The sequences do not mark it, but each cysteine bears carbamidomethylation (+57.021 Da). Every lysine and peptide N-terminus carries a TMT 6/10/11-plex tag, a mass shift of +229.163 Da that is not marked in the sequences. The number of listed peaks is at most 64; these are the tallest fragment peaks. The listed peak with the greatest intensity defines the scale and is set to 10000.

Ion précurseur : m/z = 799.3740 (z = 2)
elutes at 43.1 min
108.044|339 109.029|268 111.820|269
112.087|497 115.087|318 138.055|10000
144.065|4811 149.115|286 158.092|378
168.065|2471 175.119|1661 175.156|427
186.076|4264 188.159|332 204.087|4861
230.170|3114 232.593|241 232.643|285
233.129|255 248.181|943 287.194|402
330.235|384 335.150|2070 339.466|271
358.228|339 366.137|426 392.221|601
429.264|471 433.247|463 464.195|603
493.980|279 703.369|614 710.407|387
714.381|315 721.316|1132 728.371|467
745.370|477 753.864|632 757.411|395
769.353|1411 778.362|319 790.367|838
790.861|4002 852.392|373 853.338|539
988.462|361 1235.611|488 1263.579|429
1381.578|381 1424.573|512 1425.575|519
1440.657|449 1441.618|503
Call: GAACRPYEECR (very strong, 99%)
Elemental formula: C62[13C]4H105N20[15N]O21S2 | Intensity explained: 28% | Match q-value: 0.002 | Source protein: Fc gamma binding protein (FCGBP, A0A3Q2I7S8) | Position in protein: 2127-2137 | Species: Equus caballus | Precursor neutral mass: 1596.733 Da | Specificity: one end was not made by the enzyme | Order not shown by the fragments: C4-R5, P6-E8
Annotated peaks: 112.087 imm(R-NH3); 158.092 y1-NH3; 175.119 y1; 230.170 tag ion; 287.194 b1; 330.235 a2; 335.150 y2; 358.228 b2; 429.264 b3; 464.195 y3; 728.371 b5-NH3; 790.367 p-H2O²⁺; 790.861 p-NH3²⁺; 853.338 y6; 1263.579 b9

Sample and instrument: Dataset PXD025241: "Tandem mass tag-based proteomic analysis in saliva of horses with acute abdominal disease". The sample originates from Equus caballus. Sample details: material: saliva; mixed conditions: acute abdominal disease and healthy horses with pooled internal standard. The enzyme used for digestion was trypsin. Measured on Q Exactive Plus.